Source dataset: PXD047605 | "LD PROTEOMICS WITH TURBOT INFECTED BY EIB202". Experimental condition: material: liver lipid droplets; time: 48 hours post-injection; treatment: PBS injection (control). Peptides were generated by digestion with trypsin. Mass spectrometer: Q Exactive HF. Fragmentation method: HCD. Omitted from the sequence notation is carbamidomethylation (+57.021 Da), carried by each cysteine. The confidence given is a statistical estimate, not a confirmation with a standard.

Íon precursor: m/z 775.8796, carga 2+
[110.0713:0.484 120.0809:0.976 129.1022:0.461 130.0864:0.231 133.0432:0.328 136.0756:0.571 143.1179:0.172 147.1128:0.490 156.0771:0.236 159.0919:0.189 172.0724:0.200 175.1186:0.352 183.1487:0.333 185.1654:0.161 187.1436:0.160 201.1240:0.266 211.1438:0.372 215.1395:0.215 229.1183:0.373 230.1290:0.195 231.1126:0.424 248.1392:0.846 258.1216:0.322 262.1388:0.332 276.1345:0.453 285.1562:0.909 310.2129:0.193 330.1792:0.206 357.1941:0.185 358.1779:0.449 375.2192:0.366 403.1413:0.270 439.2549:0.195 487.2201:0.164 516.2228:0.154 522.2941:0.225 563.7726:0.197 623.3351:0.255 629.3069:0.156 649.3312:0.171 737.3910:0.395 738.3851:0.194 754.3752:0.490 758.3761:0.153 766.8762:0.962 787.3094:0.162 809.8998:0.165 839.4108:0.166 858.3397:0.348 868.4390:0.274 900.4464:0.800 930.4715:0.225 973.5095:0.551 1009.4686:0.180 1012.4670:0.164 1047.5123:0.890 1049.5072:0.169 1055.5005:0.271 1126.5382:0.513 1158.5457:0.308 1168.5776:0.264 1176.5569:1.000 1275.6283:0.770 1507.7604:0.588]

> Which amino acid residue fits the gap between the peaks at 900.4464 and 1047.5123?
The distance between the peaks is 147.0659, which fits the residue mass of phenylalanine (F), 147.0684.

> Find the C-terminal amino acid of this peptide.
Lysine, symbol K.

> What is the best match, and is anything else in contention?
QFVEFYNTFLDK
Estimated confidence: very high

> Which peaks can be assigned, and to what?
  147.11 y1 +K
  262.14 y2 +D
  375.22 y3 +L
  522.29 y4 +F
  623.34 y5 +T
  737.39 y6 +N
  900.45 y7 +Y
  1047.51 y8 +F
  1275.63 y10 +VE
  276.13 b2 +QF
  1176.56 b9
  129.10 y1-18
  130.09 y1-17
  629.31 y10-18(2+)
  258.12 b2-18
  357.19 b3-18
  358.18 b3-17
  487.22 b4-17
  1158.55 b9-18
  248.14 a2
  766.88 prec-18(2+)
  201.12 VE-28 internal
  229.12 VE internal
  120.08 immonium F
  136.08 immonium Y

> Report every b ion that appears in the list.
b2 and b9.

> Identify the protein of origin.
Rho guanine nucleotide exchange factor (GEF) 1 (arhgef1, A0A8D3DAU2), residues 106 to 117 (other genes whose proteins hold it: 1).

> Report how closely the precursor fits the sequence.
Calc. m/z 775.8799, error -0.4 ppm.